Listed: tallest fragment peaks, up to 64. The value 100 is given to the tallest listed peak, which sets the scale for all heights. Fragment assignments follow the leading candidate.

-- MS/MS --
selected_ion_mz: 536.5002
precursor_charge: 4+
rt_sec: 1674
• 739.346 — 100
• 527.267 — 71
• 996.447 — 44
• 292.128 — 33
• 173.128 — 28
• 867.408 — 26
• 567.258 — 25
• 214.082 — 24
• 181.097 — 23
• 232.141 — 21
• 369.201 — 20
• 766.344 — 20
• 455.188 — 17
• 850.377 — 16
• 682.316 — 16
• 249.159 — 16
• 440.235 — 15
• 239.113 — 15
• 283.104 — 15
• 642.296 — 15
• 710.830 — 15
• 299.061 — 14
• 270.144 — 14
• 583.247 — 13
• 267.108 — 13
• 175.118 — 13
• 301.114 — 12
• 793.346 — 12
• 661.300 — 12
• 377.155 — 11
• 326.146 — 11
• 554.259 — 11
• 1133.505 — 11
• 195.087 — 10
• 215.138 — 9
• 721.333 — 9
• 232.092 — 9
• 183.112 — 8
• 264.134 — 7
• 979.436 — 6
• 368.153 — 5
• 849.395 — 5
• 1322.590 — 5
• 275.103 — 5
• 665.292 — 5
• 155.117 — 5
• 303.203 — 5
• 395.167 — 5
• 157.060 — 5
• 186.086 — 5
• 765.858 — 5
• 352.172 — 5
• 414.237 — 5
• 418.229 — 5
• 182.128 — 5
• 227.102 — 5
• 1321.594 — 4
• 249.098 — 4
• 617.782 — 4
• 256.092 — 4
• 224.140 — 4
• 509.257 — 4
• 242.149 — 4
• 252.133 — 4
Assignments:
mz,ion
175.118,y1+
232.141,y2+
369.201,y3+
440.235,y4+
527.267,y5+
264.134,y5++
642.296,y6+
739.346,y7+
867.408,y8+
996.447,y9+
1133.505,y10+
567.258,y10++
617.782,y11++
1321.594,y12+
661.300,y12++
710.830,y13++
232.092,b3+
352.172,y3-NH3+
509.257,y5-H2O+
721.333,y7-H2O+
849.395,y8-H2O+
850.377,y8-NH3+
979.436,y9-NH3+
765.858,y14-H2O++
766.344,y14-NH3++
214.082,b3-H2O+
301.114,b4-H2O+
195.087,HG internal
239.113,TH internal
249.098,HE-H2O internal
267.108,HE internal
292.128,YQ internal
326.146,STH internal
368.153,THE internal
377.155,HEQ-H2O internal
395.167,HEQ internal
455.188,STHE internal
1322.590,y12+ M+1
Assignment: SGSSLYQVSTHEQPDSAHGR
Confidence: 99%
Close rivals: none in contention
Modified residues: none; Mass error: -0.4 ppm; Share of listed intensity explained: 73%; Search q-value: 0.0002; From protein: Filaggrin (FLG, P20930); Location: 465-484

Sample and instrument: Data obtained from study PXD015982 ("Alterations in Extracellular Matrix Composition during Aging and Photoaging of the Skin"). Species sampled: Homo sapiens. The study examines how intrinsic aging and photoaging change the proteomic composition of the human dermal extracellular matrix. Skin from six donors in two groups (likely young and aged) was sampled at the hip, the inner arm (sun-protected) and the forearm (sun-exposed). Each sample was split into sequential cellular, soluble ECM and insoluble ECM fractions, which were analysed separately. Cryo-milled skin was extracted step-wise into a cellular fraction (NaCl/CHAPS), a soluble ECM fraction (chaotrope) and an insoluble ECM fraction (CNBr digest). Each fraction was digested by FASP with trypsin and analysed by nanoLC C18 120-min gradient on an LTQ Orbitrap Velos with top-20 CID. Experimental condition: material: skin, hip. Protein digestion was performed with trypsin. Data acquired on LTQ Orbitrap Velos.